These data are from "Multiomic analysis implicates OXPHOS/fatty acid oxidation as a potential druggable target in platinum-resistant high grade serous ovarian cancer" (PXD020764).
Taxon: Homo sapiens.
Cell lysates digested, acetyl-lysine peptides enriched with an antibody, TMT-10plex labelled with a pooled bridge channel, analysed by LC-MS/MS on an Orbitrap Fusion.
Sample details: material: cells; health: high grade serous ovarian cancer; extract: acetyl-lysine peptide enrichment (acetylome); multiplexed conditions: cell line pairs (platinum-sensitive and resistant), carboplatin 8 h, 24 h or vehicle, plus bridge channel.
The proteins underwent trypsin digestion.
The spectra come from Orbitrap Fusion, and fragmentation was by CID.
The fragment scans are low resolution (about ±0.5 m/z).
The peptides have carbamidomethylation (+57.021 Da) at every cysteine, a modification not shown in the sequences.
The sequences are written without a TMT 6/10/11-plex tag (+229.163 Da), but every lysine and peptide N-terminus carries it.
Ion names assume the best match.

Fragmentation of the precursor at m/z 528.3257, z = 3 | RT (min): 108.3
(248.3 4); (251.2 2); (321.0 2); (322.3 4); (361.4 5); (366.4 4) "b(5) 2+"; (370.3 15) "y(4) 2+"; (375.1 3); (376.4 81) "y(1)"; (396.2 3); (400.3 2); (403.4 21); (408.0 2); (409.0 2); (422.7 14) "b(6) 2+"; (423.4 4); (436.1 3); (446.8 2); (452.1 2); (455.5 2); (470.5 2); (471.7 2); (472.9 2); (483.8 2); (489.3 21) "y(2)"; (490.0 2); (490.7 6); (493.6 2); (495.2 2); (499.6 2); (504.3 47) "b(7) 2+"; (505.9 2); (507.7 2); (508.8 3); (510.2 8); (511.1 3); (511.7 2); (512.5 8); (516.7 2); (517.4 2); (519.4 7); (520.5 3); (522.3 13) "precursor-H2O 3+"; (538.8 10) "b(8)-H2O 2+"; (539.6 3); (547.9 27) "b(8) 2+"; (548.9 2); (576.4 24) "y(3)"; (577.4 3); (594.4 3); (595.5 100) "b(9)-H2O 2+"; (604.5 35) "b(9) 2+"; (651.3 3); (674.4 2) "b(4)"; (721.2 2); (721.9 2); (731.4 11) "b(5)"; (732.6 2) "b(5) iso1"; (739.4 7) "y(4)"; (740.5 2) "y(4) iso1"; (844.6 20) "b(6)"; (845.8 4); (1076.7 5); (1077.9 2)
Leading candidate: VTIMGIYSIK (confident)
Modifications: only the fixed ones; Molecular formula: C68[13C]8H129N13[15N]2O18S; Monoisotopic mass: 1581.9570 Da; Bond coverage: 6 of 9; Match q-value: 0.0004; Species: Homo sapiens; Residues the ladder does not order: V1-M4